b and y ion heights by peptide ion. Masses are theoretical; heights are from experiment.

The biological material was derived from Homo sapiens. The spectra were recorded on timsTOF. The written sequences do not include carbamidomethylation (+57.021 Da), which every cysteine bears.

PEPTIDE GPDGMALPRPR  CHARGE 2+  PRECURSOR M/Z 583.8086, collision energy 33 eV
mz 272.1717 intens 99 = y2, mz 327.1299 intens 33 = b4, mz 525.3256 intens 86 = y4, mz 638.4097 intens 56 = y5, mz 642.2916 intens 68 = b7, mz 709.4468 intens 29 = y6, mz 840.4872 intens 89 = y7, mz 895.4454 intens 43 = b9, mz 897.5087 intens 92 = y8, mz 1012.5356 intens 100 = y9

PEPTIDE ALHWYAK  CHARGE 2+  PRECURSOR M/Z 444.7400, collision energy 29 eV
mz 218.1499 intens 41 = y2, mz 322.1874 intens 34 = b3, mz 381.2133 intens 64 = y3, mz 508.2667 intens 17 = b4, mz 567.2925 intens 100 = y4, mz 671.3300 intens 22 = b5, mz 704.3515 intens 68 = y5, mz 742.3671 intens 14 = b6, mz 817.4355 intens 38 = y6

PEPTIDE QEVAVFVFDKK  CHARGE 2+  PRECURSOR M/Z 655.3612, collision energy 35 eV
mz 258.1085 intens 93 = b2, mz 275.2078 intens 66 = y2, mz 390.2347 intens 32 = y3, mz 537.3031 intens 80 = y4, mz 636.3715 intens 69 = y5, mz 783.4399 intens 58 = y6, mz 882.5084 intens 29 = y7, mz 920.4876 intens 33 = b8, mz 953.5455 intens 72 = y8, mz 1052.6139 intens 100 = y9
mz 1181.6565 intens 55 = y10

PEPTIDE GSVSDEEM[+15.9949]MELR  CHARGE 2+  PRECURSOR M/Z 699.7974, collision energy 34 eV
mz 244.1292 intens 24 = b3, mz 288.2030 intens 41 = y2, mz 331.1612 intens 30 = b4, mz 417.2456 intens 43 = y3, mz 446.1881 intens 14 = b5, mz 548.2861 intens 91 = y4, mz 575.2308 intens 48 = b6, mz 695.3215 intens 41 = y5, mz 704.2733 intens 25 = b7, mz 824.3641 intens 58 = y6
mz 851.3087 intens 25 = b8, mz 953.4067 intens 82 = y7, mz 982.3492 intens 19 = b9, mz 1068.4336 intens 90 = y8, mz 1155.4657 intens 100 = y9, mz 1224.4758 intens 13 = b11, mz 1254.5341 intens 23 = y10

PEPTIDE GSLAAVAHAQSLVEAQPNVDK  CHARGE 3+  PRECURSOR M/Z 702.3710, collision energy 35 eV
mz 258.1448 intens 38 = b3, mz 262.1397 intens 27 = y2, mz 329.1819 intens 11 = b4, mz 361.2082 intens 21 = y3, mz 386.2034 intens 30 = y7++, mz 400.2191 intens 18 = b5, mz 450.7247 intens 30 = y8++, mz 453.7432 intens 31 = b10++, mz 475.2511 intens 21 = y4, mz 497.2592 intens 22 = b11++
mz 499.2875 intens 20 = b6, mz 500.2589 intens 15 = y9++, mz 553.8013 intens 34 = b12++, mz 570.3246 intens 22 = b7, mz 572.3038 intens 100 = y5, mz 603.3355 intens 32 = b13++, mz 667.8568 intens 21 = b14++, mz 700.3624 intens 15 = y6, mz 703.3754 intens 45 = b15++, mz 707.3835 intens 22 = b8
mz 768.3943 intens 56 = y14++, mz 771.3995 intens 68 = y7, mz 778.4206 intens 13 = b9, mz 803.9128 intens 19 = y15++, mz 853.4470 intens 10 = y16++, mz 888.9656 intens 52 = y17++, mz 900.4421 intens 58 = y8, mz 906.4792 intens 17 = b10, mz 924.4841 intens 33 = y18++, mz 981.0262 intens 22 = y19++
mz 993.5112 intens 12 = b11, mz 999.5106 intens 29 = y9, mz 1106.5953 intens 7 = b12, mz 1112.5946 intens 16 = y10, mz 1199.6266 intens 13 = y11, mz 1205.6637 intens 24 = b13, mz 1327.6852 intens 13 = y12, mz 1334.7063 intens 10 = b14, mz 1398.7223 intens 16 = y13

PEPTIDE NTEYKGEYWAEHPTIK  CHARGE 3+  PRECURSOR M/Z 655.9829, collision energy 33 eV
mz 345.1405 intens 100 = b3, mz 361.2445 intens 46 = y3, mz 398.2216 intens 75 = y7++, mz 411.6851 intens 44 = b7++, mz 458.2973 intens 83 = y4, mz 491.2613 intens 47 = y8++, mz 508.2038 intens 25 = b4, mz 572.7929 intens 41 = y9++, mz 595.3562 intens 41 = y5, mz 665.8250 intens 25 = y11++
mz 724.3988 intens 48 = y6, mz 729.8724 intens 36 = y12++, mz 754.8257 intens 52 = b12++, mz 795.4359 intens 30 = y7, mz 811.4041 intens 29 = y13++, mz 822.3629 intens 55 = b7, mz 853.8759 intens 25 = b14++, mz 875.9254 intens 66 = y14++, mz 910.4179 intens 44 = b15++, mz 926.4492 intens 32 = y15++
mz 981.5153 intens 27 = y8, mz 985.4261 intens 46 = b8, mz 1144.5786 intens 13 = y9, mz 1171.5055 intens 31 = b9, mz 1273.6212 intens 37 = y10, mz 1330.6426 intens 38 = y11, mz 1371.5852 intens 19 = b11